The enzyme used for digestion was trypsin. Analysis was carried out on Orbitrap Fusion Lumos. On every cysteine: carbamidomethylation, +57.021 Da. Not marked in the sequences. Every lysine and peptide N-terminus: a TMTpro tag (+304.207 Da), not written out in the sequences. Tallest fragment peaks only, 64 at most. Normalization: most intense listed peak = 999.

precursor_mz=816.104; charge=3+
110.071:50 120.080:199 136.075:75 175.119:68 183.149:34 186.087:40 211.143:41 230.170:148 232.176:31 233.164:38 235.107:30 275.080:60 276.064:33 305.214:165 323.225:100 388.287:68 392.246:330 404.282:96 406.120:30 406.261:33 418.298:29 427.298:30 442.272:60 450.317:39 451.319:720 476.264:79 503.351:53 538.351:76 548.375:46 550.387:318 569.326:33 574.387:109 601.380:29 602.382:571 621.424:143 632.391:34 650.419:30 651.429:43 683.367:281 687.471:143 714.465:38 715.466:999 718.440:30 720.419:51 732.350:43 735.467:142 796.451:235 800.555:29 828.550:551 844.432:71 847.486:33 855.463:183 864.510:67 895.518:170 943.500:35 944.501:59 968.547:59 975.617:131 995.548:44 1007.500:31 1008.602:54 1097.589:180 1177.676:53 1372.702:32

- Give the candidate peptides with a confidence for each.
  SPLIIFSDCNMENAVK (confidence 0.99)

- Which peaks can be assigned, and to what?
  b4 715.466, y1 451.319, b3 602.382, b5 828.550, b1 392.246, y2 550.387, Imm-F 120.080, intact tag 305.214, y3 621.424, a4 687.471, y4 735.467, b6 975.617, a3 574.387, y5 864.510, int(CN) 275.080, b8 1177.676, y6 995.548, int(PL) 211.143, int(NA) 186.087, int(PL-CO) 183.149, int(DC) 276.064, y5-NH3 847.486, y4-NH3 718.440, int(CNM) 406.120, int(FS) 235.107, a5 800.555